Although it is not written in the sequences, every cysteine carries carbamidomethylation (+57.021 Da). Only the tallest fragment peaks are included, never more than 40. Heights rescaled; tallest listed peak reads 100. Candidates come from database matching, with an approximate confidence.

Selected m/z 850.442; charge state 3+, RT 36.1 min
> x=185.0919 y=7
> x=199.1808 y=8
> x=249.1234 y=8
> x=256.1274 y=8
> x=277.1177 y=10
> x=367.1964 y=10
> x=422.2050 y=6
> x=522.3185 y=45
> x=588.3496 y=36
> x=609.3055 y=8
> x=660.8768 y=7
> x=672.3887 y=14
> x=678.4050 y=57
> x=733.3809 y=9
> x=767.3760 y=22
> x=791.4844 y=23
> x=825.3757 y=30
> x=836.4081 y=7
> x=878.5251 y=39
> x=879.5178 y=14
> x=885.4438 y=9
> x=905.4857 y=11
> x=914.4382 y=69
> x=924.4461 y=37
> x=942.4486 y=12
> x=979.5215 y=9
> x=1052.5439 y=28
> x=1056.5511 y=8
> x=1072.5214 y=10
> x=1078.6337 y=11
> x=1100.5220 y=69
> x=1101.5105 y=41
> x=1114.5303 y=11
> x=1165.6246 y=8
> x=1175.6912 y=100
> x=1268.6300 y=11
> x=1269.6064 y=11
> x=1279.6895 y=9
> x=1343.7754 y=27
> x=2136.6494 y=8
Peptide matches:
  (ac)-M(ox)EPLWTGFWPAPSLSLGVPLHR | 90%
Modified residues: acetylation on the N-terminus and oxidation on M1
Elemental formula: C121H177N29O30S
Calculated monoisotopic mass: 2548.2937 Da
Matched intensity: 42%
Cleavages seen: 7 of 21
Observed mass: 2548.304 Da
Order not shown by the fragments: M1-W9, P10-A11, S13-L14, G17-V18, P19-R22
Fragment matches: 1175.6912 (y11), 678.4050 (y6), 522.3185 (y4), 878.5251 (y8), 588.3496 (y11^2+), 1343.7754 (y13), 791.4844 (y7), 672.3887 (y13^2+), 1078.6337 (y10), 256.1274 (internal-APS), 185.0919 (internal-PS)

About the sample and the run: Sample organism: Homo sapiens. Conditions of this sample: run type: fraction series; strain: Hep3B; material: cells; health: hepatocellular carcinoma; method: Q Exactive, data-dependent LC-MS/MS; fraction: fraction 22. Fragmentation was carried out by HCD.